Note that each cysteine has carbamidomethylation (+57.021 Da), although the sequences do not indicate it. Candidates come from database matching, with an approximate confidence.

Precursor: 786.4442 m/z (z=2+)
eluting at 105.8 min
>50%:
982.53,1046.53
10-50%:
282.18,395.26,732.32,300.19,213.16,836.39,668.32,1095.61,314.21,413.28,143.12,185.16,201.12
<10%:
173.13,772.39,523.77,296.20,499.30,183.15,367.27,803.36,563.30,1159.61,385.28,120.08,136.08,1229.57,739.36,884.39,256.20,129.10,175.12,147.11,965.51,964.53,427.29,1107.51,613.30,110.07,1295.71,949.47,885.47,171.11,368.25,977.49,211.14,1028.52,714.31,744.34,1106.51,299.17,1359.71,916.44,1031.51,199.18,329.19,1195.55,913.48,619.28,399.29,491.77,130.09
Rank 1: VLSIIPIGTDQM[Oxidation]LR (very high)
Mods: oxidation on M12
Chemical formula: C69H122N18O21S
Monoisotopic mass: 1570.8753 Da
Share of listed intensity explained: 67%
Bonds covered: 8 of 13
Species: Mytilus edulis
Observed mass: 1570.874 Da
Order not fixed by the main ion series: V1-L2, G8-D10, Q11-L13
Peak identities: y9-CH4SO = 982.53 | y9 = 1046.53 | b3-H2O = 282.18 | b4-H2O = 395.26 | b3 = 300.19 | b2 = 213.16 | y7 = 836.39 | y10-CH4SO = 1095.61 | internal-LSI = 314.21 | b4 = 413.28 | a2 = 185.16 | y7-CH4SO = 772.39 | y9++ = 523.77 | internal-LSI-H2O = 296.20 | y4-CH4SO = 499.30 | y4 = 563.30 | y10 = 1159.61 | a4 = 385.28 | y1 = 175.12 | internal-LSII = 427.29 | y8 = 949.47 | y9-H2O = 1028.52 | y12 = 1359.71 | y9-CH4SO++ = 491.77

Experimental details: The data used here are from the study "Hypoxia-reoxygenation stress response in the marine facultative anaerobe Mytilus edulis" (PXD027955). The sample material stems from Mytilus edulis. Sample conditions: material: digestive gland mitochondria; extract: phosphoprotein enrichment; treatment: hypoxia-reoxygenation (10 min anoxia, 15 min reoxygenation). The peptides result from digestion with trypsin. Acquired on Q Exactive.